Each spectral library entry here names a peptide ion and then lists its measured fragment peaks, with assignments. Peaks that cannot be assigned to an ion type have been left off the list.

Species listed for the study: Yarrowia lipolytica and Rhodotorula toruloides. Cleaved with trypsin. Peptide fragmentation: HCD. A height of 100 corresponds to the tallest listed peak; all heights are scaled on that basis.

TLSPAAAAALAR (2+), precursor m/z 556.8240
{811.477, 100} y9
{187.143, 93} a2
{898.508, 88} y10
{406.242, 86} y9²⁺
{215.138, 54} b2
{643.387, 49} y7
{449.758, 40} y10²⁺
{714.424, 36} y8
{572.351, 36} y6
{501.312, 22} y5
{302.170, 21} b3
{440.752, 18} y10-H2O²⁺
{256.128, 15} int. SPA
{430.277, 15} y4
{169.096, 13} int. PA
{238.117, 11} int. SPA-H2O
{240.133, 11} int. PAA
{185.091, 10} int. SP
{141.101, 10} int. PA-CO
{327.166, 8} int. SPAA
{157.096, 8} int. SP-CO
{175.118, 6} y1
{359.239, 6} y3
{547.818, 4} precursor-H2O²⁺
{201.122, 4} int. LS
{311.171, 3} int. PAAA
{183.112, 3} int. LS-H2O
{382.210, 3} int. PAAAA
Posterior probability: 99%